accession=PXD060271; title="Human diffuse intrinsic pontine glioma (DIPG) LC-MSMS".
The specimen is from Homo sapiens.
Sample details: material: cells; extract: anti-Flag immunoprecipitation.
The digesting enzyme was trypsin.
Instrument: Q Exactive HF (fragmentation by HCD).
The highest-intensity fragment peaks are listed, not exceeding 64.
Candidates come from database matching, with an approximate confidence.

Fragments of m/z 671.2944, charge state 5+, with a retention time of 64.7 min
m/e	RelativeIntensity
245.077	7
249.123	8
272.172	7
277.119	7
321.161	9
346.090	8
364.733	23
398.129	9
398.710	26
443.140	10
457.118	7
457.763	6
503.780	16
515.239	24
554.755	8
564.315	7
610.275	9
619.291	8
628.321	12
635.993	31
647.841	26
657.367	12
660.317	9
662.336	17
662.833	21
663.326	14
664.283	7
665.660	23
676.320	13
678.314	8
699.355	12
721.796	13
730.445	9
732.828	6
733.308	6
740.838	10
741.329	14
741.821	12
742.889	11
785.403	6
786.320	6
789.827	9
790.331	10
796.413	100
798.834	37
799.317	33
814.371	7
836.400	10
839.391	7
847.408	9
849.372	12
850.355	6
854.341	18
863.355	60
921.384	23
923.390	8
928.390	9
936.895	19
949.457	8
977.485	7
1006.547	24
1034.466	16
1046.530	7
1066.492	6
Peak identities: 321.16 = y2, 515.24 = y4, 628.32 = y5, 699.36 = y6, 796.41 = y7, 398.71 = y7++, 1006.55 = y9, 503.78 = y9++, 676.32 = y12++, 740.84 = y13++, 814.37 = y14++, 839.39 = b8, 610.28 = b11++, 741.33 = b13++, 798.83 = b14++, 863.36 = b15++, 936.90 = b16++, 789.83 = b14-H2O++, 790.33 = b14-NH3++, 854.34 = b15-H2O++, 928.39 = b16-NH3++, 245.08 = internal DE, 249.12 = internal EF-CO, 277.12 = internal EF, 346.09 = internal DDD, 443.14 = internal DDDP
Peptide matches:
1) GPPQQHGHHNEFDDEFEDDDPLPAIGHC[Propionamide]K: 35%
Measured neutral mass: 3351.436 Da